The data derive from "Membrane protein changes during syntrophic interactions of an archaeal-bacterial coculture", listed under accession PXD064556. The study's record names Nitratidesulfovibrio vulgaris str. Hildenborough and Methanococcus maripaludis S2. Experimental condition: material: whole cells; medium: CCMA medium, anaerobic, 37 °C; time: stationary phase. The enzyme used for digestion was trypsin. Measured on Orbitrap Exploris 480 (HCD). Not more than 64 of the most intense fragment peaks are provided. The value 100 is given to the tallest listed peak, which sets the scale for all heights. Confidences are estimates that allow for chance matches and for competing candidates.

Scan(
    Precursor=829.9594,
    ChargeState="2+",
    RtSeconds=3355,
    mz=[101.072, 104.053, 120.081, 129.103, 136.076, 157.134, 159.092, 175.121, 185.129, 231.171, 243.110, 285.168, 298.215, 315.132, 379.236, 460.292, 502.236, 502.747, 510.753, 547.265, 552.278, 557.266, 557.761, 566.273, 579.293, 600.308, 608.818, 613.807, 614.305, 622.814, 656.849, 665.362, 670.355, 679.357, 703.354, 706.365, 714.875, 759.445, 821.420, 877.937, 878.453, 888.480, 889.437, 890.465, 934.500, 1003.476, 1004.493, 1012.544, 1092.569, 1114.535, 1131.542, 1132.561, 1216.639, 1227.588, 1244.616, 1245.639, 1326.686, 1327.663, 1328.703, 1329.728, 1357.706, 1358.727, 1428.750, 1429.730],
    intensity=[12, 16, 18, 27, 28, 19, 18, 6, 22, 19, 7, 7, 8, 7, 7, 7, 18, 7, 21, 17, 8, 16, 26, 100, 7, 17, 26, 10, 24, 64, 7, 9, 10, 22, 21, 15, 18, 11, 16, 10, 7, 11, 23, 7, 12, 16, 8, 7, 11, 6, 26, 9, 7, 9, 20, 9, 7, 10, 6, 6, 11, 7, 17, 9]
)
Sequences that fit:
* QRFN[+0.9840]GVWNQLLALV | probable
Error: +6.2 ppm
Backbone bonds with an ion: 9 of 13
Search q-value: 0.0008
Source protein: Iron-sulfur cluster-binding/ATPase domain protein (DVU_2103, Q72A94)
Position in protein: 274-287
Explained peaks: a1 = 101.07, F immonium = 120.08, int LA-CO = 157.13, W immonium = 159.09, int LA = 185.13, y2 = 231.17, int NQ = 243.11, b2 = 285.17, int LLA = 298.22, b4 = 547.27, b9-H2O++ = 557.27, b9-NH3++ = 557.76, b9++ = 566.27, b10-H2O++ = 613.81, b10-NH3++ = 614.31, b10++ = 622.81, b11-H2O++ = 670.36, b11++ = 679.36, b6 = 703.35, b12-NH3++ = 706.37, b12++ = 714.88, b7 = 889.44, b8 = 1003.48, b9 = 1131.54, b10-NH3 = 1227.59, b10 = 1244.62, b11 = 1357.71, b12 = 1428.75